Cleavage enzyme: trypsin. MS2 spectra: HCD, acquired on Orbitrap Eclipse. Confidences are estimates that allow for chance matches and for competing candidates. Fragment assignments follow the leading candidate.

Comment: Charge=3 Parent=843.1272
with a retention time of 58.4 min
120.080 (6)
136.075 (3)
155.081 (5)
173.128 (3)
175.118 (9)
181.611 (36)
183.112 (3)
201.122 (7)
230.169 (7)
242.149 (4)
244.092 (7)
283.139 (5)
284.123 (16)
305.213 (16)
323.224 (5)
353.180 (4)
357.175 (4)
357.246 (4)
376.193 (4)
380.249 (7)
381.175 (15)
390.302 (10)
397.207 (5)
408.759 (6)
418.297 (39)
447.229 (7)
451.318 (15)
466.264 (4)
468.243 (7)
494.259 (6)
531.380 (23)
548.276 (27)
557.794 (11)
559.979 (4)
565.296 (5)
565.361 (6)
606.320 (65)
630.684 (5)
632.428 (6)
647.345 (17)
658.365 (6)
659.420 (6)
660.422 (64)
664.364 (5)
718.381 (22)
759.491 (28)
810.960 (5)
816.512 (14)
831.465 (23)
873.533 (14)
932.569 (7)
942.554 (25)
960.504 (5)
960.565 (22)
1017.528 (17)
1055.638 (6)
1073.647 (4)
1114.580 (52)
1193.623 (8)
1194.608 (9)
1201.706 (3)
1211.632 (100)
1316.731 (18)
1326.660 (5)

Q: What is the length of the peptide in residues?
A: Residues: 22.

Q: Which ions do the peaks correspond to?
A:
| m/z | ion |
|---|---|
| 175.118 | y_1+ +R |
| 376.193 | y_3+ +NS |
| 447.229 | y_4+ +A |
| 548.276 | y_5+ +T |
| 647.345 | y_6+ +V |
| 718.381 | y_7+ +A |
| 831.465 | y_8+ +L |
| 960.504 | y_9+ +E |
| 1017.528 | y_10+ +G |
| 1114.580 | y_11+ +P |
| 557.794 | y_11++ |
| 1211.632 | y_12+ +P |
| 606.320 | y_12++ |
| 1326.660 | y_13+ +D |
| 418.297 | b_1+ +(tmtpro)-I |
| 531.380 | b_2+ +L |
| 660.422 | b_3+ +E |
| 759.491 | b_4+ +V |
| 816.512 | b_5+ +G |
| 873.533 | b_6+ +G |
| 960.565 | b_7+ +S |
| 1073.647 | b_8+ +L |
| 1201.706 | b_9+ +Q |
| 1316.731 | b_10+ +D |
| 1193.623 | y_12-H2O+ |
| 1194.608 | y_12-NH3+ |
| 942.554 | b_7-H2O+ |
| 1055.638 | b_8-H2O+ |
| 390.302 | a_1+ |
| 632.428 | a_3+ |
| 932.569 | a_7+ |
| 155.081 | internal PG |
| 173.128 | internal SL-CO |
| 183.112 | internal SL-H2O |
| 201.122 | internal SL |
| 242.149 | internal LQ |
| 244.092 | internal QD |
| 284.123 | internal PGE |
| 357.175 | internal LQD |
| 381.175 | internal PPGE |
| 397.207 | internal PGEL |
| 468.243 | internal PGELA |
| 494.259 | internal PPGEL |
| 565.296 | internal PPGELA |
| 305.213 | intact tag |

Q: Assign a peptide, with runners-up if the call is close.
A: (tmtpro)-ILEVGGSLQDPPGELAVTANSR
How sure: 0.99